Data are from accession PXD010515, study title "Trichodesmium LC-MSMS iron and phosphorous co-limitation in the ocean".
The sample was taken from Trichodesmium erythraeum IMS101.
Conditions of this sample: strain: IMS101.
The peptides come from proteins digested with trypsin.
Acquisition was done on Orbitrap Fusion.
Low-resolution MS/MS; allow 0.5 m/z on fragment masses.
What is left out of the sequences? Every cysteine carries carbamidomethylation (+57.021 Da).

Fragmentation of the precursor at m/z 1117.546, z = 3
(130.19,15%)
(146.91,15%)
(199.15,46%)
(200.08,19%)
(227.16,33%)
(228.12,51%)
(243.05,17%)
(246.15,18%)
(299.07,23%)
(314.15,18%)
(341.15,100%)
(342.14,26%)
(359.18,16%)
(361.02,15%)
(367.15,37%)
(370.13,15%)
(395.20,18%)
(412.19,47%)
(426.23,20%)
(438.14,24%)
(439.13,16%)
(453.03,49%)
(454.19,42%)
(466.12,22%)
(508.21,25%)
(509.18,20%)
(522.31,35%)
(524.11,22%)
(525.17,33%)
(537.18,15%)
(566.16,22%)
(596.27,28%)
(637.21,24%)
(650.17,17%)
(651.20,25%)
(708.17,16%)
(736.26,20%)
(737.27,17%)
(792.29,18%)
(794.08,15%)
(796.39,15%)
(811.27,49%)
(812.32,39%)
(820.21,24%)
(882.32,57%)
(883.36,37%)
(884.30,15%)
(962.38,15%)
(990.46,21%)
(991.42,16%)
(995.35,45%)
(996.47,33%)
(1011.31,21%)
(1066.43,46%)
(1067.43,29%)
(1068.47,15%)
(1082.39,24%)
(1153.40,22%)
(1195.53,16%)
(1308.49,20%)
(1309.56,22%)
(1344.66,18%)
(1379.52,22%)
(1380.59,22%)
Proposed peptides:
1. LINLAAAEGHPSAVM[+15.9949]DMSFANQALACEYLVK (confidence 55%)
2. LINLAAAEGHPSAVMDM[+15.9949]SFANQALACEYLVK (confidence 45%)
The doubt is over which residue is modified.
Protein match: Adenosylhomocysteinase (ahcY, Q111K6)
Peaks accounted for (best match): [(146.91, "y1+ +K"), (246.15, "y2+ +V"), (359.18, "y3+ +L"), (522.31, "y4+ +Y"), (651.20, "y5+ +E"), (811.27, "y6+ +C"), (882.32, "y7+ +A"), (995.35, "y8+ +L"), (1066.43, "y9+ +A"), (1308.49, "y11+ +NQ"), (1379.52, "y12+ +A"), (227.16, "b2+ +LI"), (341.15, "b3+ +N"), (525.17, "b5+ +LA"), (596.27, "b6+ +A"), (796.39, "b8+ +AE"), (990.46, "b10+ +GH"), (1344.66, "b14+"), (228.12, "y2-H2O+"), (508.21, "b5-NH3+"), (199.15, "a2+"), (426.23, "a4+"), (883.36, "y7+ isotope"), (991.42, "b10+ isotope"), (996.47, "y8+ isotope"), (1067.43, "y9+ isotope"), (1380.59, "y12+ isotope")]